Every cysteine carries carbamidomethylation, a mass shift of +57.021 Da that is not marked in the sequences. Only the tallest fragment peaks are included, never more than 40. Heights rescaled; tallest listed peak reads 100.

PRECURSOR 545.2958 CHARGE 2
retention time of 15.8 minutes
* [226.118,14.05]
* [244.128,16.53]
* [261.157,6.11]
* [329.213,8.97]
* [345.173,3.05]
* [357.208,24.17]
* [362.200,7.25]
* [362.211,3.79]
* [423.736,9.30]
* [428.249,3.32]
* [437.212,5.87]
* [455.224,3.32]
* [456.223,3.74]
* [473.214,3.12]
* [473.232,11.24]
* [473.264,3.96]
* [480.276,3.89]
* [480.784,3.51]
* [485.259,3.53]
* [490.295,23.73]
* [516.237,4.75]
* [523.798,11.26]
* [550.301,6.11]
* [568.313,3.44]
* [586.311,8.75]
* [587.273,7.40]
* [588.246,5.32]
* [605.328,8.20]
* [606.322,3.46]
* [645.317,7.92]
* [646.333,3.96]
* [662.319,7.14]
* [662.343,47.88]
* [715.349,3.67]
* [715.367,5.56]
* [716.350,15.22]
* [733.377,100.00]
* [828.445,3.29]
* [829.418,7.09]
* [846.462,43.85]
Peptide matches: {"[+43.0058]-SILAGDKTNK": "fairly confident"}
Mods: carbamylation on the N-terminus; Chemical formula: C45H80N14O17; Share of listed intensity explained: 76%; Protein match: Serine/threonine-protein kinase PAK 1 (Pak1, P35465); Residues: 57-66; Residues whose order the peaks leave open: N9-K10
Matched peaks:
b2-H2O	226.118
b2	244.128
y2	261.157
a3	329.213
y3-NH3	345.173
b3	357.208
y3	362.200
y8++	423.736
b4	428.249
y4-NH3	473.264
y9++	480.276
y4	490.295
y5	605.328
y6-NH3	645.317
y6	662.343
y7-H2O	715.367
y7-NH3	716.350
y7	733.377
y8-H2O	828.445
y8	846.462

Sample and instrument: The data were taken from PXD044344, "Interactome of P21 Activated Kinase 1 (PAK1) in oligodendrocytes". The sample comes from Rattus norvegicus. Experimental condition: material: primary oligodendrocyte culture cells; treatment: anti-PAK1 immunoprecipitation; time: 4 days in vitro; extract: PAK1 immunoprecipitate, in-gel trypsin digest. Proteolytic enzyme: trypsin. Which instrument? timsTOF Pro.